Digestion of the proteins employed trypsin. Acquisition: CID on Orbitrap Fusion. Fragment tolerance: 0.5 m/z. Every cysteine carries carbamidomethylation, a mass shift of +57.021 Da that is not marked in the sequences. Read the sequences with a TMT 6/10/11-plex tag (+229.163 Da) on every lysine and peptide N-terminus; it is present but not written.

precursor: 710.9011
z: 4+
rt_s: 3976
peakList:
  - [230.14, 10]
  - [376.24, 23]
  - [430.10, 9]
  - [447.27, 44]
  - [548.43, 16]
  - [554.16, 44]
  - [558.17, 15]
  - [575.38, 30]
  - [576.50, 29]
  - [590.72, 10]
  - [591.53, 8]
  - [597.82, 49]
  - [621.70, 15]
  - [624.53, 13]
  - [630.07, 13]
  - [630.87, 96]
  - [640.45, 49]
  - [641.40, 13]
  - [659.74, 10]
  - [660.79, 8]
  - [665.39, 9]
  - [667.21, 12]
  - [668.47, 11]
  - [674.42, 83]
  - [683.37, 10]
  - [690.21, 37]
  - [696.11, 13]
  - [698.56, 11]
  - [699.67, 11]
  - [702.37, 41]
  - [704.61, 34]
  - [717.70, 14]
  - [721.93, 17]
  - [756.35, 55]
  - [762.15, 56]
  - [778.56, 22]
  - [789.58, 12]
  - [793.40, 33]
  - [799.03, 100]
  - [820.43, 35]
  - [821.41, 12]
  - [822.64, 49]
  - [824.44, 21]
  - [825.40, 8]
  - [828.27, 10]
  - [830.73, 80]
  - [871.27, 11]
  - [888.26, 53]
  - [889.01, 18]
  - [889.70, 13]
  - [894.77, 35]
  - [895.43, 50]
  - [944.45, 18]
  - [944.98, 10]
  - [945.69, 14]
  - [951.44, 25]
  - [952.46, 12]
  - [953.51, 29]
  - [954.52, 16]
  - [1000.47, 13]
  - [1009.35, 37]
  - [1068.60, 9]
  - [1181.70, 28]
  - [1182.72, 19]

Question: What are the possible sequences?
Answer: EAPLAIELDHDKVMNMQAK
Conf.: 99%

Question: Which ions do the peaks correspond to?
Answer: y1 (376.24), y2 (447.27), y10^3+ (554.16), y3 (575.38), b12^3+ (597.82), b13^3+ (630.87), b4 (640.45), b4 isotope (641.40), b10^2+ (659.74), b14^3+ (674.42), a5 (683.37), y8^2+ (704.61), b11^2+ (717.70), b16^3+ (756.35), y9^2+ (762.15), b17^3+ (799.03), y5 (820.43), y5 isotope (821.41), b18^3+ (822.64), b6 (824.44), b6 isotope (825.40), y18^3+ (828.27), y10^2+ (830.73), y11^2+ (888.26), y12^2+ (944.45), y6 (951.44), y6 isotope (952.46), b7 (953.51), b7 isotope (954.52), y13^2+ (1009.35), b9 (1181.70), b9 isotope (1182.72)

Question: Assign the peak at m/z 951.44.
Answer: m/z 951.44, ion y6, the last 6 residues (MNMQAK), charge 1+.

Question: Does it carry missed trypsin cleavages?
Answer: 1, namely after K12.